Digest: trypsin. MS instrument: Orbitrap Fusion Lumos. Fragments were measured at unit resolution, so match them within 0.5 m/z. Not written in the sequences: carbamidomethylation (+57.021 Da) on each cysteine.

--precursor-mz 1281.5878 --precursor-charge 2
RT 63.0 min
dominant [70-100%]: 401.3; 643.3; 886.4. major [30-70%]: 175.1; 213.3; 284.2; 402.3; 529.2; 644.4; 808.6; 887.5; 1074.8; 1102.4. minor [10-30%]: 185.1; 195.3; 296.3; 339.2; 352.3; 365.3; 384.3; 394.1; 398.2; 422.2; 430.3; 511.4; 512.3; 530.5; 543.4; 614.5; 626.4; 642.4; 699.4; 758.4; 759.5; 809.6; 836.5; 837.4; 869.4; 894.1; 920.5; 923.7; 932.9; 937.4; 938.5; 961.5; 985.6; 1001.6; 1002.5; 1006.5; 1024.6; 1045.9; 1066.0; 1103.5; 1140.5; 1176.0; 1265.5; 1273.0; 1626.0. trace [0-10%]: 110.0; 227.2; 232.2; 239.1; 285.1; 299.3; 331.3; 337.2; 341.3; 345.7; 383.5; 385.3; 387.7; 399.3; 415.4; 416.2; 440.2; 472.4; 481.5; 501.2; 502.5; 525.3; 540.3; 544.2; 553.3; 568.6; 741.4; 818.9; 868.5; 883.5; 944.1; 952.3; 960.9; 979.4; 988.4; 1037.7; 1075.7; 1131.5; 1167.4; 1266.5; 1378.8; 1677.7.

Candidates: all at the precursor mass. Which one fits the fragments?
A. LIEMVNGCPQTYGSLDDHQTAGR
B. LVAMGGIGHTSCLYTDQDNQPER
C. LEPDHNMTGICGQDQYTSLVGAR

Which one? B, LVAMGGIGHTSCLYTDQDNQPER.

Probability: 0.99
Marked peaks: 175.1 y1; 401.3 y3; 643.3 y5; 758.4 y6; 886.4 y7; 1001.6 y8; 1102.4 y9; 1265.5 y10; 1378.8 y11; 1626.0 y13; 1074.8 y19^2; 213.3 b2; 284.2 b3; 415.4 b4; 472.4 b5; 642.4 b7; 699.4 b8; 836.5 b9; 937.4 b10; 1024.6 b11; 384.3 y3-NH3; 626.4 y5-NH3; 741.4 y6-NH3; 868.5 y7-H2O; 869.4 y7-NH3; 195.3 b2-H2O; 1006.5 b11-H2O; 185.1 a2; 501.2 a6; 614.5 a7; 808.6 a9; 511.4 b6-H2O or y4-H2O; 529.2 y4 or b6; 960.9 y16^2 or b18^2; 110.0 imm H; 385.3 y3-NH3+i; 644.4 y5+i; 759.5 y6+i; 837.4 b9+i; 887.5 y7+i; 938.5 b10+i; 1002.5 y8+i; 1266.5 y10+i